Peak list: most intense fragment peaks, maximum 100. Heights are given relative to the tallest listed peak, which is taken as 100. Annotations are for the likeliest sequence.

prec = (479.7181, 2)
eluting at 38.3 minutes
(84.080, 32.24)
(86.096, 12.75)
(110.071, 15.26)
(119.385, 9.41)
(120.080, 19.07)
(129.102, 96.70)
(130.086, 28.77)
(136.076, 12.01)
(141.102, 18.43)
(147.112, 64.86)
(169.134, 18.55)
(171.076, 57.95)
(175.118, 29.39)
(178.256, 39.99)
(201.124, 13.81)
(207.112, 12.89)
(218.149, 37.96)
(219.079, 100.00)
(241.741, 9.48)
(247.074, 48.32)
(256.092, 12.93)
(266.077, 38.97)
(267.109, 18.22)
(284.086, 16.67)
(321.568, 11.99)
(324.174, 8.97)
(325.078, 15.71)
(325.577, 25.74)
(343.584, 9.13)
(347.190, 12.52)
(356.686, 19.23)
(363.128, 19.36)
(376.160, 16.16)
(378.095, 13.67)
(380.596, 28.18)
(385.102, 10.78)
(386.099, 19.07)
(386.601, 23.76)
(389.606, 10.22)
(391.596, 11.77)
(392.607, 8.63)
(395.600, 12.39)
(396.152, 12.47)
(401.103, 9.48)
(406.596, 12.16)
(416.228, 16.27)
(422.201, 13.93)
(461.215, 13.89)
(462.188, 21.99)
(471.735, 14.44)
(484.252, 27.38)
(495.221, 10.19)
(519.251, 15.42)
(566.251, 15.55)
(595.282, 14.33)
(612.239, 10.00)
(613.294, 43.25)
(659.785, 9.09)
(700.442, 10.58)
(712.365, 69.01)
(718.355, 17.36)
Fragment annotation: imm(K-17) = 84.080, imm(H) = 110.071, y_1-18 = 129.102, y_1-17 = 130.086, y_1 = 147.112, y_2-17 = 201.124, y_2 = 218.149, a_2 = 219.079, b_2 = 247.074, y_3 = 347.190, y_6(2+) = 356.686, internal EHE = 396.152, y_7(2+) = 422.201, y_4 = 484.252, internal VEHE = 495.221, y_5-18 = 595.282, b_5 = 612.239, y_5 = 613.294, y_6 = 712.365
Likeliest peptide: DMVEHEAK 99%
Mods: none | Chemical formula: C39H63N11O15S | Calculated mass: 957.4226 Da | Error: -1.0 ppm | Explained intensity: 48% | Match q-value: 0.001 | Measured neutral mass: 957.422 Da | Order not shown by the fragments: none

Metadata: Experimental condition: organism: Saccharomyces cerevisiae. The protease here was trypsin. Fragmentation: HCD.